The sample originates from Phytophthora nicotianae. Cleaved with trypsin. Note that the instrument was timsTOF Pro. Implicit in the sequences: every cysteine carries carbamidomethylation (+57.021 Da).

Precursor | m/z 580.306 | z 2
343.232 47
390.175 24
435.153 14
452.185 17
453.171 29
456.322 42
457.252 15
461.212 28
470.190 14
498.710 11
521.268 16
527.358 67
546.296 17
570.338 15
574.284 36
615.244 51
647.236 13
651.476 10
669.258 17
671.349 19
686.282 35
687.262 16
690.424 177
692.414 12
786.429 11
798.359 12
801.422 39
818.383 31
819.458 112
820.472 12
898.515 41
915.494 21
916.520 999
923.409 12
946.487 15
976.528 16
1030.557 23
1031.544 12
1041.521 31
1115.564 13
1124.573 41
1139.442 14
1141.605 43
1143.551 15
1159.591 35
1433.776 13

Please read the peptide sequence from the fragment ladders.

In neutral form, the 2+ precursor at m/z 580.306 has a mass of 1158.597 Da.

y series read C-terminus first; origin at water plus a proton (19.018):
y ion 343.232: +324.214 = an unassigned stretch
y ion 456.322: +113.090 = L/I
y ion 527.358: +71.036 = A
y ion 690.424: +163.066 = Y
y ion 819.458: +129.034 = E
y ion 916.520: +97.062 = P
y ion 1030.557: +114.037 = N
MH+ - last y ion: 129.05 = E

What the steps support is ENPEYAL[324.214 Da]; they leave the rest open. L is written for L/I.

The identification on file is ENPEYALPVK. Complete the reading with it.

The gap of 324.214 is PVK, calculated 324.216.
Its calculated mass is 1158.592 Da, and the precursor gives 1158.597.

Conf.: very high
Fragment annotation: y3 343.232; y4 456.322; y5 527.358; y6 690.424; y7 819.458; y8 916.520; y9 1030.557; b4 470.190; y8-H2O 898.515; b4-H2O 452.185; b5-H2O 615.244; b6-H2O 686.282; b6-NH3 687.262